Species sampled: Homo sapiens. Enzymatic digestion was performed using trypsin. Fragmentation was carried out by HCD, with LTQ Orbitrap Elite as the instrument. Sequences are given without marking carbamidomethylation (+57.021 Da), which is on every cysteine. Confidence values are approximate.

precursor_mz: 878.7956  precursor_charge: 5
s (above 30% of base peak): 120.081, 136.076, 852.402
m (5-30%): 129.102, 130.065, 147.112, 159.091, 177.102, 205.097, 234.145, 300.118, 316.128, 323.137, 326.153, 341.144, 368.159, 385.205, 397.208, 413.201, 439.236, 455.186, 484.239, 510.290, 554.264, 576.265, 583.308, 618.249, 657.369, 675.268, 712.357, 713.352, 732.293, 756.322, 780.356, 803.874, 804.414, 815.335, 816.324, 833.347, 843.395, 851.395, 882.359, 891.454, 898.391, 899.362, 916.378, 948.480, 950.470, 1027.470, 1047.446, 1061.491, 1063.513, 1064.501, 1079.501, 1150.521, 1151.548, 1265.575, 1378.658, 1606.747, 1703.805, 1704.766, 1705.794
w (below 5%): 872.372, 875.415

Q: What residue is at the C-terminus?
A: K, lysine.

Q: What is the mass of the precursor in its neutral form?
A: 4388.942 Da, calculated as (m/z − 1.00728) × 5.

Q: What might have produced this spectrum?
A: GFYPSDIAVEWESSGQPENNYNTTPPMLDSDGSFFLYSK
Match probability: 99%

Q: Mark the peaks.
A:
136.076 imm Y
852.402 y15++
120.081 imm F
554.264 internal PPMLD
159.091 imm W
234.145 y2+
177.102 a2+
397.208 y3+
1265.575 b11+
948.480 y8+
583.308 internal PSDIAV
843.395 y15-H2O++
950.470 b9+
484.239 internal PSDIA
510.290 y4+
657.369 y5+
205.097 b2+
300.118 internal PSD
1150.521 y10+
804.414 y6+
1063.513 y9+
851.395 b8+
368.159 b3+
326.153 internal PPM
1703.805 y15+
129.102 y1-H2O+
1606.747 y14+
780.356 b7+
803.874 y14++
455.186 internal PENN
1079.501 b10+
413.201 internal PSDI
439.236 internal PPML
618.249 internal PENNY
1378.658 y12+
732.293 internal PENNYN
316.128 internal EW
147.112 y1+
341.144 internal PEN
891.454 y7+
1061.491 b10-H2O+

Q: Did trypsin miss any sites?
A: No missed cleavages.

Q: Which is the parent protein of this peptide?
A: Immunoglobulin heavy constant gamma 3 (IGHG3, P01860), residues 301 to 339.